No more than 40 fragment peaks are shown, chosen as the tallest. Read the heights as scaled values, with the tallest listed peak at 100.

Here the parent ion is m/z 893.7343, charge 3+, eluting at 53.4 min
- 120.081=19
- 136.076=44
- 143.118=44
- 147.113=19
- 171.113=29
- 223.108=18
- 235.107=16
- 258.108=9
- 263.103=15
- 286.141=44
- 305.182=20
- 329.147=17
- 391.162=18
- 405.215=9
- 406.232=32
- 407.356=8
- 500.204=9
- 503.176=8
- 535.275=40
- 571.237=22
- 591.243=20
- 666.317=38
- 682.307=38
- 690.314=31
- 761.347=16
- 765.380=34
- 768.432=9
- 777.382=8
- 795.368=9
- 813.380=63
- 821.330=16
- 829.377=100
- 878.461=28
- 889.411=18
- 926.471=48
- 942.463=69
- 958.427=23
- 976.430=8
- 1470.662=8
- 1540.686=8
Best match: AVEFQ(+0.98)EAQAYADDNSLLFMETSAK (confidence 0.30); else AVEFQEAQ(+0.98)AYADDNSLLFMETSAK (confidence 0.25); else AVEFQEAQAYADDNSLLFMETSAK picked at isotope +1 (confidence 0.15); else AVEFQEAQAYADDN(+0.98)SLLFMETSAK (confidence 0.15)
Protein match: Ras-related protein Rab-5C (RAB5C, P51148)
Position in protein: 143-166
Species: Homo sapiens
Observed mass: 2678.181 Da
Interpreted peaks (first sequence): imm F at 120.081; imm Y at 136.076; a2 at 143.118; y1 at 147.113; b2 at 171.113; internal AY at 235.107; y3 at 305.182; internal EAQ at 329.147; y4 at 406.232; y5 at 535.275; y6 at 666.317; y7-H2O at 795.368; y7 at 813.380; y8 at 926.471; b9-NH3 at 958.427; y13 at 1470.662

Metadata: The specimen is from Homo sapiens. Digestion enzyme: trypsin. Precursors were fragmented using HCD.